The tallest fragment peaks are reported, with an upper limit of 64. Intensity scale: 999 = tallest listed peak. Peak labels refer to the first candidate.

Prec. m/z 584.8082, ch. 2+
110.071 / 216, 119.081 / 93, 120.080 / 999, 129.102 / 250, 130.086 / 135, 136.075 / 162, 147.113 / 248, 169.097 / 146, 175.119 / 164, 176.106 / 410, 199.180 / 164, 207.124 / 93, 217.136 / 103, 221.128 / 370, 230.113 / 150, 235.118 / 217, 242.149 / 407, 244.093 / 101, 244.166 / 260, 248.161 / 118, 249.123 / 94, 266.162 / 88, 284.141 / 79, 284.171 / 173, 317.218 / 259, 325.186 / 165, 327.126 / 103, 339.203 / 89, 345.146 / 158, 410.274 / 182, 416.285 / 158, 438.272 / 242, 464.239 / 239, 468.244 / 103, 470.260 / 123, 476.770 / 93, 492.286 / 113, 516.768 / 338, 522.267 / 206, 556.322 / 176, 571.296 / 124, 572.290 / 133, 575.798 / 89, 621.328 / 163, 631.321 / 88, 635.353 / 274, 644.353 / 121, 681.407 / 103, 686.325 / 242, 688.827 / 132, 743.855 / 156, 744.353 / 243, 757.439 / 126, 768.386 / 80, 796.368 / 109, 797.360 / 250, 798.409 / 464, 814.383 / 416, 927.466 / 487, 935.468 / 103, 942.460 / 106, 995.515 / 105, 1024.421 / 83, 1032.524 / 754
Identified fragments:
y1 +K	147.113
y2 +H	284.171
y4 +TW	571.296
y5 +D	686.325
y6 +Q	814.383
y7 +I	927.466
y7 2+	464.239
b3 +AGI	242.149
y1-H2O	129.102
y1-NH3	130.086
y2-H2O	266.162
y6-H2O	796.368
y6-NH3	797.360
prec-H2O 2+	575.798
int IIQD	470.260
Imm-H	110.071
Candidate peptides:
1. AGIIQDTWHK	near certain, 99%
Mods: none | Formula: C53H81N15O15 | Share of listed intensity explained: 28% | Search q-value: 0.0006 | Source protein: Ribosome-binding protein 1 (RRBP1, Q9P2E9) | Protein positions: 678-687 | Protein's organism: Homo sapiens | Neutral mass: 1167.602 Da

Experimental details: Sample source (organism): Homo sapiens. Protein digestion was performed with trypsin. Tandem mass spectra were obtained on Orbitrap Fusion Lumos.